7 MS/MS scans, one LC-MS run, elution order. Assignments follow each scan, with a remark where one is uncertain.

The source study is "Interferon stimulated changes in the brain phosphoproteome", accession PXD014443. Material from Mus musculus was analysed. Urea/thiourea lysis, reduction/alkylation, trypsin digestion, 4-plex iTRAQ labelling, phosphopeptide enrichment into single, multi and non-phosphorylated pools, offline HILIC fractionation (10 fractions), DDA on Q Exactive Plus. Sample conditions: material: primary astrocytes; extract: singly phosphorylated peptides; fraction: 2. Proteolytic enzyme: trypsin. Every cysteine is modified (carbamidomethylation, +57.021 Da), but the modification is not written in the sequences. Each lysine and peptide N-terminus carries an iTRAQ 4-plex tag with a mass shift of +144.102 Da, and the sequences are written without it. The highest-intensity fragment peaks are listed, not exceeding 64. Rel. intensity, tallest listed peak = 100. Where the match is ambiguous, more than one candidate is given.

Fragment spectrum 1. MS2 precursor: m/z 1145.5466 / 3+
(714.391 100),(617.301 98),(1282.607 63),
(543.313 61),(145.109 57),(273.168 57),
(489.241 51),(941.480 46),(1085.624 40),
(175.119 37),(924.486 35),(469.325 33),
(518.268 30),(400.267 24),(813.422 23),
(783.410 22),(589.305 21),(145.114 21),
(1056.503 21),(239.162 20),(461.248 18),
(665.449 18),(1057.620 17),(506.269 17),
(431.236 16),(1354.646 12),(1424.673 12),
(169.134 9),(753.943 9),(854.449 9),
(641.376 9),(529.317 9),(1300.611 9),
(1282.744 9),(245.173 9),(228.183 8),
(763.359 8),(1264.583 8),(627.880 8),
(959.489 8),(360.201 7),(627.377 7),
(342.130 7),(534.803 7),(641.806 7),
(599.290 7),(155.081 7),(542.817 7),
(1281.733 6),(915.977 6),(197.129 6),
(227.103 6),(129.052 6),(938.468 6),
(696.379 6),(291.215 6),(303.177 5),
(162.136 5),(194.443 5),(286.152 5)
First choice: QSEQPVKPVGPVM[+15.9949]DDAAPEDSAS[+79.9663]PVSQQR at M+1, very strong, 99%
Molecular formula: C135[13C]6H230N39[15N]2O54PS
Monoisotopic mass: 3432.6112 Da
Peak labels:
(714.391 100) y6,(617.301 98) b4,(1282.607 63) y12-H3PO4,
(543.313 61) b7²⁺,(145.109 57) tag ion,(273.168 57) b1,
(489.241 51) b3,(941.480 46) y9-H3PO4,(1085.624 40) b7,
(175.119 37) y1,(924.486 35) ?,(469.325 33) internal PVK,
(518.268 30) y4,(400.267 24) ?,(813.422 23) b6,
(783.410 22) y7-H3PO4,(589.305 21) a4,(145.114 21) ?,
(1056.503 21) y10-H3PO4,(239.162 20) ?,(461.248 18) a3,
(665.449 18) internal PVKPV,(1057.620 17) a7,(506.269 17) ?,
(431.236 16) y3,(1354.646 12) ?,(1424.673 12) y14-H3PO4,
(169.134 9) internal PV-CO,(753.943 9) ?,(854.449 9) y8-H3PO4,
(641.376 9) b9²⁺,(529.317 9) ?,(1300.611 9) ?,
(1282.744 9) b9 13C,(245.173 9) a1,(228.183 8) ?,
(763.359 8) ?,(1264.583 8) ?,(627.880 8) ?,
(959.489 8) ?,(360.201 7) b2,(627.377 7) ?,
(342.130 7) internal PED,(534.803 7) b7-NH3²⁺,(641.806 7) y12-H3PO4²⁺,
(599.290 7) b4-H2O,(155.081 7) internal GP,(542.817 7) ?,
(1281.733 6) b9,(915.977 6) ?,(197.129 6) internal PV,
(227.103 6) internal PE,(129.052 6) ?,(938.468 6) ?,
(696.379 6) y6-H2O,(291.215 6) ?,(303.177 5) y2,
(162.136 5) ?,(194.443 5) ?,(286.152 5) y2-NH3

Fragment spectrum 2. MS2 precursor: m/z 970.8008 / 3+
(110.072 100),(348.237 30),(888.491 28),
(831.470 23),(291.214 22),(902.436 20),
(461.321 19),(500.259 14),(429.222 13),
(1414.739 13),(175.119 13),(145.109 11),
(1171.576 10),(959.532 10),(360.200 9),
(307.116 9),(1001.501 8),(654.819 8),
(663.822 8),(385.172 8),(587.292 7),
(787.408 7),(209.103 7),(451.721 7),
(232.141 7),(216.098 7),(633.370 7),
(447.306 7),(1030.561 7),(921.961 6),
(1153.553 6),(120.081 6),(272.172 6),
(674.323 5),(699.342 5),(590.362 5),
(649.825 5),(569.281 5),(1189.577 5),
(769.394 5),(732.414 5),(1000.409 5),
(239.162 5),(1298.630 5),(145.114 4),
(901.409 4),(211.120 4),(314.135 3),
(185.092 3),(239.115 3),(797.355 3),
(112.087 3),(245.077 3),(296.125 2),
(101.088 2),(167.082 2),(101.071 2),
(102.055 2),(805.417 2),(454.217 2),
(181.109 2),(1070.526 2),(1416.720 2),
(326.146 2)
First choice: SQS[+79.9663]ASSIDVSTHAPSEAAAGPGSELGK at M+1, strong, 85% or SQSAS[+79.9663]SIDVSTHAPSEAAAGPGSELGK at M+1, very weak, 5%
Molecular formula: C112[13C]6H194N33[15N]2O48P
Monoisotopic mass: 2908.3695 Da
Protein: Phosphatidylinositide phosphatase SAC2 (Inpp5f, Q8CDA1)
Peak labels for the first candidate:
(110.072 100) imm(H),(348.237 30) y2,(888.491 28) y8,
(831.470 23) y7,(291.214 22) y1,(902.436 20) b8-H3PO4,
(461.321 19) y3,(500.259 14) b4-H3PO4,(429.222 13) b3-H3PO4,
(1414.739 13) y14,(175.119 13) ?,(145.109 11) tag ion,
(1171.576 10) ?,(959.532 10) y9,(360.200 9) b2,
(307.116 9) ?,(1001.501 8) b9-H3PO4,(654.819 8) ?,
(663.822 8) b12-H3PO4²⁺,(385.172 8) internal APSE,(587.292 7) b5-H3PO4,
(787.408 7) b7-H3PO4,(209.103 7) internal HA,(451.721 7) ?,
(232.141 7) b1,(216.098 7) ?,(633.370 7) ?,
(447.306 7) ?,(1030.561 7) y10,(921.961 6) ?,
(1153.553 6) ?,(120.081 6) ?,(272.172 6) ?,
(674.323 5) b6-H3PO4,(699.342 5) b13-H3PO4²⁺,(590.362 5) y4,
(649.825 5) ?,(569.281 5) ?,(1189.577 5) b11-H3PO4,
(769.394 5) ?,(732.414 5) ?,(1000.409 5) b8,
(239.162 5) ?,(1298.630 5) ?,(145.114 4) ?,
(901.409 4) ?,(211.120 4) internal TH-CO,(314.135 3) internal PSE,
(185.092 3) internal PS,(239.115 3) internal TH,(797.355 3) ?,
(112.087 3) ?,(245.077 3) ?,(296.125 2) internal PSE-H2O,
(101.088 2) ?,(167.082 2) internal PS-H2O,(101.071 2) imm(Q),
(102.055 2) imm(E),(805.417 2) ?,(454.217 2) ?,
(181.109 2) internal HA-CO,(1070.526 2) ?,(1416.720 2) ?,
(326.146 2) internal STH

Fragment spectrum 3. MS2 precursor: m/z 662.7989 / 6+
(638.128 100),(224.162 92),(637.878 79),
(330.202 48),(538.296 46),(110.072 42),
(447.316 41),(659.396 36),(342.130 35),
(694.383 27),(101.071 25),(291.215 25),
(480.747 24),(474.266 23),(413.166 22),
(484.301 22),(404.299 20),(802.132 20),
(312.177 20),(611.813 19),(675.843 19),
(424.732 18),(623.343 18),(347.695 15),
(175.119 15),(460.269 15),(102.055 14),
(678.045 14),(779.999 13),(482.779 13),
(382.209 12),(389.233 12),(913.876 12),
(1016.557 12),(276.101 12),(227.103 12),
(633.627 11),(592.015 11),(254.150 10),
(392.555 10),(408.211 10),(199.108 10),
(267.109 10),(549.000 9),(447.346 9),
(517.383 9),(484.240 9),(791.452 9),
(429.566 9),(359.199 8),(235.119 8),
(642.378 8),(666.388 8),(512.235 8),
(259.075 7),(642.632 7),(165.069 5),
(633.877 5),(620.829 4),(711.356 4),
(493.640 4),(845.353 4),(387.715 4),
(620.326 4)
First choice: MLPHAPGVQM[+15.9949]QAIPEDAVHEDS[+79.9663]GDEDGEDPDKR at M+2, very strong, 99%
Molecular formula: C156[13C]6H254N45[15N]2O63PS2
Monoisotopic mass: 3968.7438 Da
Protein: Histone deacetylase 2 (Hdac2, P70288)
Peak labels:
(638.128 100) ?,(224.162 92) y2²⁺,(637.878 79) ?,
(330.202 48) y4²⁺,(538.296 46) b9²⁺,(110.072 42) imm(H),
(447.316 41) y2,(659.396 36) y4,(342.130 35) internal PED,
(694.383 27) b5,(101.071 25) imm(Q),(291.215 25) ?,
(480.747 24) y7²⁺,(474.266 23) b8²⁺,(413.166 22) internal PEDA,
(484.301 22) ?,(404.299 20) ?,(802.132 20) ?,
(312.177 20) b4²⁺,(611.813 19) b10²⁺,(675.843 19) b11²⁺,
(424.732 18) b7²⁺,(623.343 18) b4,(347.695 15) b5²⁺,
(175.119 15) y1,(460.269 15) ?,(102.055 14) imm(E),
(678.045 14) ?,(779.999 13) ?,(482.779 13) ?,
(382.209 12) internal PGVQ,(389.233 12) b2,(913.876 12) y15-H3PO4²⁺,
(1016.557 12) ?,(276.101 12) internal QM[+15.9949],(227.103 12) internal PE,
(633.627 11) ?,(592.015 11) ?,(254.150 10) internal PGV,
(392.555 10) ?,(408.211 10) ?,(199.108 10) internal PE-CO,
(267.109 10) internal HE,(549.000 9) ?,(447.346 9) ?,
(517.383 9) ?,(484.240 9) ?,(791.452 9) ?,
(429.566 9) ?,(359.199 8) ?,(235.119 8) internal PH,
(642.378 8) ?,(666.388 8) a5,(512.235 8) internal PEDAV,
(259.075 7) ?,(642.632 7) ?,(165.069 5) ?,
(633.877 5) ?,(620.829 4) ?,(711.356 4) b12²⁺,
(493.640 4) ?,(845.353 4) y14-H3PO4²⁺,(387.715 4) y5²⁺,
(620.326 4) ?

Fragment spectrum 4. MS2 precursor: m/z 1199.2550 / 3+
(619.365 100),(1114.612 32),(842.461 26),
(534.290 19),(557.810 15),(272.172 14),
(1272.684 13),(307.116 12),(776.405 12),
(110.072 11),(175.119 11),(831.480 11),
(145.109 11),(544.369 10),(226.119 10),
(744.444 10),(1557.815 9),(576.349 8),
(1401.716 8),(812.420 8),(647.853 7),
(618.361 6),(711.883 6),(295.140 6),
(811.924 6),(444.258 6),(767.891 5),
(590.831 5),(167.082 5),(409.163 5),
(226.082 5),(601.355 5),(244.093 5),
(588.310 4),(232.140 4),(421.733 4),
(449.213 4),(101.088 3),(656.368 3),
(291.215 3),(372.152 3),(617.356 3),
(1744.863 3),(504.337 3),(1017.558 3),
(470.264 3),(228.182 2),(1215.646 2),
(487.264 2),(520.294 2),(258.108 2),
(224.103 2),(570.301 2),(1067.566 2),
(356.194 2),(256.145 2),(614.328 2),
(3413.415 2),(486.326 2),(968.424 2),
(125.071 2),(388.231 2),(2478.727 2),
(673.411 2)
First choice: SKDPGS[+79.9663]PQLNQEAMADGVEGTPWSAEKPR at M+1, very strong, 99%
Molecular formula: C142[13C]9H241N41[15N]3O53PS
Monoisotopic mass: 3593.7187 Da
Protein: CapZ-interacting protein (Rcsd1, Q3UZA1)
Peak labels:
(619.365 100) b3,(1114.612 32) y8,(842.461 26) b6-H3PO4,
(534.290 19) b8-H3PO4²⁺,(557.810 15) y8²⁺,(272.172 14) y2,
(1272.684 13) y10,(307.116 12) ?,(776.405 12) b12-H3PO4²⁺,
(110.072 11) ?,(175.119 11) y1,(831.480 11) y6,
(145.109 11) tag ion,(544.369 10) y3,(226.119 10) internal PQ,
(744.444 10) y5,(1557.815 9) y13,(576.349 8) ?,
(1401.716 8) y11,(812.420 8) b13-H3PO4²⁺ 13C,(647.853 7) b10-H3PO4²⁺,
(618.361 6) ?,(711.883 6) b11-H3PO4²⁺,(295.140 6) ?,
(811.924 6) b13-H3PO4²⁺,(444.258 6) ?,(767.891 5) ?,
(590.831 5) b9-H3PO4²⁺,(167.082 5) ?,(409.163 5) ?,
(226.082 5) ?,(601.355 5) b3-H2O,(244.093 5) internal ADG,
(588.310 4) ?,(232.140 4) b1,(421.733 4) b6-H3PO4²⁺,
(449.213 4) ?,(101.088 3) ?,(656.368 3) ?,
(291.215 3) ?,(372.152 3) internal NQE,(617.356 3) ?,
(1744.863 3) ?,(504.337 3) b2,(1017.558 3) y7,
(470.264 3) b7-H3PO4²⁺,(228.182 2) ?,(1215.646 2) ?,
(487.264 2) ?,(520.294 2) ?,(258.108 2) internal QE,
(224.103 2) ?,(570.301 2) ?,(1067.566 2) b8-H3PO4,
(356.194 2) internal QLN,(256.145 2) ?,(614.328 2) ?,
(3413.415 2) ?,(486.326 2) b2-H2O,(968.424 2) ?,
(125.071 2) ?,(388.231 2) internal KD,(2478.727 2) ?,
(673.411 2) y4

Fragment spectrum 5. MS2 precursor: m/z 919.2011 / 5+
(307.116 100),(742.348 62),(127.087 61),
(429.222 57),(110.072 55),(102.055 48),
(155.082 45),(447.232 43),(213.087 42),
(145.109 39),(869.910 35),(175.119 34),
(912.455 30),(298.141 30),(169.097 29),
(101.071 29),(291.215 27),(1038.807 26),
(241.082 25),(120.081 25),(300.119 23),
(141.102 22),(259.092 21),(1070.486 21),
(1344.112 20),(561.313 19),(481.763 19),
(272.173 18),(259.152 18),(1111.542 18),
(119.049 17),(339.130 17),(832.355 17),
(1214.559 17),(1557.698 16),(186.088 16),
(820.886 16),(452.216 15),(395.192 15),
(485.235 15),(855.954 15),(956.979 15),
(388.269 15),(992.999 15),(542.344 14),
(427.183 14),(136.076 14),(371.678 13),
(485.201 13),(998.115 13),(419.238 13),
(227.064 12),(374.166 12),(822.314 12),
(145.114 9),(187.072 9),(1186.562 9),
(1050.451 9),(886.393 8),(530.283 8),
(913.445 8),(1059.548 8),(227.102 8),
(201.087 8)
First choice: NSTPS[+79.9663]EPDSGQGPPAEEEEGEEEAAKEEAEAQGVRDHESL at M+2, weak, 45% or NST[+79.9663]PSEPDSGQGPPAEEEEGEEEAAKEEAEAQGVRDHESL at M+2, very weak, 5%
Peak labels for the first candidate:
(307.116 100) ?,(742.348 62) b6-H3PO4,(127.087 61) ?,
(429.222 57) b3-H2O,(110.072 55) imm(H),(102.055 48) imm(E),
(155.082 45) ?,(447.232 43) b3,(213.087 42) ?,
(145.109 39) tag ion,(869.910 35) ?,(175.119 34) ?,
(912.455 30) y8,(298.141 30) internal PAE,(169.097 29) ?,
(101.071 29) imm(Q),(291.215 27) ?,(1038.807 26) ?,
(241.082 25) ?,(120.081 25) ?,(300.119 23) internal PDS,
(141.102 22) ?,(259.092 21) ?,(1070.486 21) y28³⁺,
(1344.112 20) ?,(561.313 19) ?,(481.763 19) ?,
(272.173 18) ?,(259.152 18) b1,(1111.542 18) y10,
(119.049 17) ?,(339.130 17) ?,(832.355 17) ?,
(1214.559 17) y21²⁺,(1557.698 16) ?,(186.088 16) ?,
(820.886 16) ?,(452.216 15) ?,(395.192 15) internal PPAE,
(485.235 15) y4,(855.954 15) ?,(956.979 15) y16²⁺,
(388.269 15) ?,(992.999 15) ?,(542.344 14) ?,
(427.183 14) internal PAEE,(136.076 14) ?,(371.678 13) ?,
(485.201 13) internal PDSGQ,(998.115 13) ?,(419.238 13) a3,
(227.064 12) ?,(374.166 12) ?,(822.314 12) b6-H2O,
(145.114 9) ?,(187.072 9) ?,(1186.562 9) ?,
(1050.451 9) ?,(886.393 8) ?,(530.283 8) ?,
(913.445 8) ?,(1059.548 8) ?,(227.102 8) ?,
(201.087 8) ?

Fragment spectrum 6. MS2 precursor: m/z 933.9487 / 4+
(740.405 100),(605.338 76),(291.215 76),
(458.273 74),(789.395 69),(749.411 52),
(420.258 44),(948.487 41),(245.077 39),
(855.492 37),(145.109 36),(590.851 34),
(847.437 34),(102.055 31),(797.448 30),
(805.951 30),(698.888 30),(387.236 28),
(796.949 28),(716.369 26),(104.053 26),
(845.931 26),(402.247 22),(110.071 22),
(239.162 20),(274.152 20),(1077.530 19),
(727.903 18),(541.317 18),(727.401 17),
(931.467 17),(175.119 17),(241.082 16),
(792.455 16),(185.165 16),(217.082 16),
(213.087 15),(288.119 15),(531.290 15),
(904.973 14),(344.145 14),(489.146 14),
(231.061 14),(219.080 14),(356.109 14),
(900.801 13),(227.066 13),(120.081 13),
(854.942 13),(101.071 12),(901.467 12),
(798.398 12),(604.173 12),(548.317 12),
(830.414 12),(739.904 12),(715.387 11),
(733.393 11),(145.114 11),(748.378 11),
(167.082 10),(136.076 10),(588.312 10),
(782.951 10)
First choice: ELAPQKGS[+79.9663]VSETIVIDDEEDMETNQGQEK at M+1, very strong, 98%
Molecular formula: C144[13C]9H252N38[15N]3O62PS
Monoisotopic mass: 3730.7498 Da
Protein: Zinc finger MYM-type protein 2 (Zmym2, Q9CU65)
Peak labels:
(740.405 100) ?,(605.338 76) y4,(291.215 76) y1,
(458.273 74) b3,(789.395 69) b12-H2O²⁺,(749.411 52) b12-H3PO4²⁺,
(420.258 44) y2,(948.487 41) y7,(245.077 39) internal DE,
(855.492 37) b14-H3PO4²⁺,(145.109 36) tag ion,(590.851 34) b9-H3PO4²⁺,
(847.437 34) y6,(102.055 31) imm(E),(797.448 30) ?,
(805.951 30) b13-H3PO4²⁺,(698.888 30) b11-H3PO4²⁺,(387.236 28) b2,
(796.949 28) ?,(716.369 26) y5-NH3,(104.053 26) imm(M),
(845.931 26) b13-H2O²⁺,(402.247 22) y2-H2O,(110.071 22) ?,
(239.162 20) ?,(274.152 20) b1,(1077.530 19) y8,
(727.903 18) ?,(541.317 18) b8-H3PO4²⁺,(727.401 17) ?,
(931.467 17) y7-NH3,(175.119 17) ?,(241.082 16) ?,
(792.455 16) ?,(185.165 16) ?,(217.082 16) internal SE,
(213.087 15) ?,(288.119 15) ?,(531.290 15) y3-NH3,
(904.973 14) ?,(344.145 14) internal IDD,(489.146 14) internal DDEE,
(231.061 14) internal DD,(219.080 14) ?,(356.109 14) ?,
(900.801 13) ?,(227.066 13) internal DE-H2O,(120.081 13) ?,
(854.942 13) b13²⁺,(101.071 12) imm(Q),(901.467 12) ?,
(798.398 12) b12²⁺,(604.173 12) ?,(548.317 12) y3,
(830.414 12) y6-NH3,(739.904 12) ?,(715.387 11) y5-H2O,
(733.393 11) y5,(145.114 11) ?,(748.378 11) ?,
(167.082 10) ?,(136.076 10) ?,(588.312 10) y4-NH3,
(782.951 10) ?

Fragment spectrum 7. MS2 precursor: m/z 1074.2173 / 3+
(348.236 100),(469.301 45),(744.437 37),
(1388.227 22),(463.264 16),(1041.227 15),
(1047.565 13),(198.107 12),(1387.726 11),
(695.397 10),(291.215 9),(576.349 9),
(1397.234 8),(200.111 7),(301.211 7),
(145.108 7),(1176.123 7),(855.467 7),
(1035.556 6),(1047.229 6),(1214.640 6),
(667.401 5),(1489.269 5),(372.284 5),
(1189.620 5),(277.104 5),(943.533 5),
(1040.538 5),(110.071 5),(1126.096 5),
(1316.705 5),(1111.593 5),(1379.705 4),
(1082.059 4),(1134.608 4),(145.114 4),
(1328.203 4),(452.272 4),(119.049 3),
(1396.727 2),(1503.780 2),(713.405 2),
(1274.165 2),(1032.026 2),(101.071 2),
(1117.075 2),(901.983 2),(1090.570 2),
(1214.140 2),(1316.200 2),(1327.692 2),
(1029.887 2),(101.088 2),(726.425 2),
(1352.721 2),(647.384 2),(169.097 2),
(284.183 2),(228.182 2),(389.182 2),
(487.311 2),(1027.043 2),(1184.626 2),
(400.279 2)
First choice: RVS[+79.9663]PEPELQLRPYQMEVAQPALDGK at M+1, weak, 45% or RVS[+79.9663]PEPELQ[+0.9840]LRPYQMEVAQPALDGK, very weak, 30% or RVS[+79.9663]PEPELQLRPYQ[+0.9840]MEVAQPALDGK, very weak, 20%
Protein: Interferon-induced helicase C domain-containing protein 1 (Ifih1, Q8R5F7)
Peak labels for the first candidate:
(348.236 100) y2,(469.301 45) b3-H3PO4,(744.437 37) y6,
(1388.227 22) b23-H3PO4²⁺ 13C,(463.264 16) y3,(1041.227 15) precursor-H3PO4³⁺,
(1047.565 13) ?,(198.107 12) ?,(1387.726 11) b23-H3PO4²⁺,
(695.397 10) b5-H3PO4,(291.215 9) y1,(576.349 9) y4,
(1397.234 8) ?,(200.111 7) ?,(301.211 7) b1,
(145.108 7) tag ion,(1176.123 7) ?,(855.467 7) y7-NH3,
(1035.556 6) y17-H2O²⁺,(1047.229 6) ?,(1214.640 6) y20²⁺ 13C,
(667.401 5) ?,(1489.269 5) ?,(372.284 5) a2,
(1189.620 5) b19-H3PO4²⁺,(277.104 5) ?,(943.533 5) y8,
(1040.538 5) b16-H3PO4²⁺,(110.071 5) ?,(1126.096 5) ?,
(1316.705 5) ?,(1111.593 5) ?,(1379.705 4) ?,
(1082.059 4) ?,(1134.608 4) ?,(145.114 4) ?,
(1328.203 4) ?,(452.272 4) ?,(119.049 3) ?,
(1396.727 2) ?,(1503.780 2) ?,(713.405 2) ?,
(1274.165 2) ?,(1032.026 2) ?,(101.071 2) imm(Q),
(1117.075 2) ?,(901.983 2) ?,(1090.570 2) ?,
(1214.140 2) y20²⁺,(1316.200 2) ?,(1327.692 2) ?,
(1029.887 2) ?,(101.088 2) ?,(726.425 2) y6-H2O,
(1352.721 2) ?,(647.384 2) y5,(169.097 2) internal PA,
(284.183 2) ?,(228.182 2) ?,(389.182 2) internal PYQ,
(487.311 2) ?,(1027.043 2) ?,(1184.626 2) ?,
(400.279 2) b2